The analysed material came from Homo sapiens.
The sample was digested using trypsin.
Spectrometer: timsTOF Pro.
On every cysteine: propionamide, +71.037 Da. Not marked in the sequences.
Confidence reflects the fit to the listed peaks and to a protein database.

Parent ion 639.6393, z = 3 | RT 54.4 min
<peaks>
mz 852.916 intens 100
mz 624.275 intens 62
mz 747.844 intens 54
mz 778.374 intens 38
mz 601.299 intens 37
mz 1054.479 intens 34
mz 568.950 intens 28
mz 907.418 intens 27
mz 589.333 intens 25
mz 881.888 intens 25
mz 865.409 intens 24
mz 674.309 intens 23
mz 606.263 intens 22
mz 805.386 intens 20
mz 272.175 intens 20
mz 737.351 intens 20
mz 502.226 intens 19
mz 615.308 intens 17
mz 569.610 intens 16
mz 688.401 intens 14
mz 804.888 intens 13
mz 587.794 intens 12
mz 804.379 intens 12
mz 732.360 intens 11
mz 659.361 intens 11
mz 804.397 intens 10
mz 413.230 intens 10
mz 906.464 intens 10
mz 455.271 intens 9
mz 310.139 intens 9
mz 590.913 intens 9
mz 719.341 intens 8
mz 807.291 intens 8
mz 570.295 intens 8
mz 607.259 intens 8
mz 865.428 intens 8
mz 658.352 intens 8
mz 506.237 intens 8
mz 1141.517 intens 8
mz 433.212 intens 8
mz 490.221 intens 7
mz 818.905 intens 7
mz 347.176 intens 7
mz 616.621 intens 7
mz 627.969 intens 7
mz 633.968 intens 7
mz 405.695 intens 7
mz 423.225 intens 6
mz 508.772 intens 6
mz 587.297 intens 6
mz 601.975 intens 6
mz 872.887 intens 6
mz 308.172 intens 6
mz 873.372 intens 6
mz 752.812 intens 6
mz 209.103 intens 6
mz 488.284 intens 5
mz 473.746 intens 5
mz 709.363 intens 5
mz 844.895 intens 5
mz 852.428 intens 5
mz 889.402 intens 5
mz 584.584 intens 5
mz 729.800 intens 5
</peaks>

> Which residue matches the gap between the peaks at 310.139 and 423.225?
The peaks are 113.086 apart, matching leucine or isoleucine (L/I) with residue mass 113.084.

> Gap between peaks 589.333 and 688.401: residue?
The distance between the peaks is 99.068, which fits the residue mass of valine (V), 99.068.

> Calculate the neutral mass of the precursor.
Computed: 1915.896 Da. Method: (m/z − 1.00728) × 3.

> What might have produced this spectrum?
1) DPPLFCSCSHVTVVDR (prob. 0.99)

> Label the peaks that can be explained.
y14^2+ (852.916), y12^2+ (747.844), y15^3+ (601.299), y14^3+ (568.950), y5 (589.333), y11^2+ (674.309), b10-H2O^2+ (606.263), b14-H2O^2+ (805.386), y6 (688.401), y13^2+ 13C (804.888), y13^2+ (804.379), y7^2+ (413.230), b3 (310.139), b5 (570.295), prec-NH3^3+ (633.968), b4 (423.225), y10^2+ (587.297), y4 (488.284)